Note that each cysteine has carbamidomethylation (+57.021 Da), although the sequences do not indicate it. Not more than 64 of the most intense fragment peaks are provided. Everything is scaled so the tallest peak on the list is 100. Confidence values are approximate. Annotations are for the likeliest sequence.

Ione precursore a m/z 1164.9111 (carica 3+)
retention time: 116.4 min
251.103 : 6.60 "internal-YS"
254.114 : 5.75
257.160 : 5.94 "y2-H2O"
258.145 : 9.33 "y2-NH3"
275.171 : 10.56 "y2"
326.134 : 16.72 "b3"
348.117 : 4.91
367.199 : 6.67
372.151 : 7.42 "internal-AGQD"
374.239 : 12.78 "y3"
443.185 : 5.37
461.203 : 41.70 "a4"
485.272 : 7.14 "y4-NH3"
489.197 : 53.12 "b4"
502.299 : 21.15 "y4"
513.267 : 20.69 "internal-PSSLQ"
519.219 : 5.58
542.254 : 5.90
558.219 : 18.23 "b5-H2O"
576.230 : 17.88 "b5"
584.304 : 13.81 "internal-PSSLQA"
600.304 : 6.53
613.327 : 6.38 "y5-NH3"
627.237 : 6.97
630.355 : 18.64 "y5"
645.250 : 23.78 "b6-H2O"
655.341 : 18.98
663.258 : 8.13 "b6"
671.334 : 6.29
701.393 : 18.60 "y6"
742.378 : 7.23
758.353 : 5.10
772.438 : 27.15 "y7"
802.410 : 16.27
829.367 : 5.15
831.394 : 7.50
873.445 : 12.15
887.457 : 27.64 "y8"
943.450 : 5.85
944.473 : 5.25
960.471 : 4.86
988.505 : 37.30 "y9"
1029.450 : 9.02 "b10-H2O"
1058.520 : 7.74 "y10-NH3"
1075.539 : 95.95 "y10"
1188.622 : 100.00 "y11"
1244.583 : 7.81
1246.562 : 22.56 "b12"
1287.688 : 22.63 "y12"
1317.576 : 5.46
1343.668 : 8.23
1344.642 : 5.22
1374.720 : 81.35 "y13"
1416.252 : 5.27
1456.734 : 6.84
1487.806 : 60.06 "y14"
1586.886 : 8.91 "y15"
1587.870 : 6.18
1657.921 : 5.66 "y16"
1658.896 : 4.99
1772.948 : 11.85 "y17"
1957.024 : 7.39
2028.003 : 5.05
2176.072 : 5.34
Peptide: (-18.01)-EVDYSSPSSLQAAFAGQDAVISVISTDAAQQVQK
Confidence in the match: favoured
Neutral mass: 3491.711 Da

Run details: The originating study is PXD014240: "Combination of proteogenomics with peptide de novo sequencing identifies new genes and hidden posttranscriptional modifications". organism=Sordaria macrospora. Sample details: strain: R19027 (wild type); genotype: wild type; genome: PRJNA391581; material: mycelium; time: 7 days; medium: BMM liquid medium; method: trypsin digestion, pH 8. The enzyme used for digestion was trypsin.